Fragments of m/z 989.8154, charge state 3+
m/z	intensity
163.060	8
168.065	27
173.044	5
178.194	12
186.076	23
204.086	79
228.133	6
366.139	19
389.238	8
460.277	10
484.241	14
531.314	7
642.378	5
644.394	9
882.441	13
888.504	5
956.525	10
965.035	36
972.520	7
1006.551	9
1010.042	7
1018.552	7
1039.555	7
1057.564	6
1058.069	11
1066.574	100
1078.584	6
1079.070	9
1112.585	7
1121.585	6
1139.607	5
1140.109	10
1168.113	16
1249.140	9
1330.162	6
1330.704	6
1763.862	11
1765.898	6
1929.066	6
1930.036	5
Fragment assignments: 168.07 oxonium HexNAc-2H2O, 186.08 oxonium HexNAc-H2O, 204.09 oxonium HexNAc, 228.13 b2, 366.14 oxonium HexHexNAc, 389.24 y3, 460.28 y4, 531.31 y5, 644.39 y6, 965.04 Y0(2+), 1066.57 Y1(2+), 1139.61 Y1+Fuc(2+), 1140.11 Y1+Fuc(2+) iso1, 1168.11 Y2(2+), 1249.14 Y3(2+), 1330.16 Y4(2+), 1765.90 b16-NH3, 1929.07 Y0
Likeliest peptide: NLEKN(+1038.38)STKQEILAALEK (confidence 90%)
Modifications: an N-glycan of composition HexNAc2Hex3Fuc1 on N5 | Molecular formula: C123H211N25O58 | Theoretical neutral mass: 2966.4330 Da | Share of listed intensity explained: 68% | Backbone bonds with an ion: 5 of 16 | Protein's organism: Homo sapiens | Observed mass: 2966.424 Da | Residues whose order the peaks leave open: N1-L2, E3-I11, L15-K17

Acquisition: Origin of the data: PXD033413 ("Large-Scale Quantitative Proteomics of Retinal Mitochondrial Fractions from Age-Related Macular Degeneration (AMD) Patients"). The sample originates from Homo sapiens. Recorded for this sample: material: retinal pigment epithelium, organelle-enriched fraction; clinical group: early AMD (Minnesota Grading System stage 2). Proteins were proteolysed with trypsin. The peptides were measured on Orbitrap Fusion Lumos.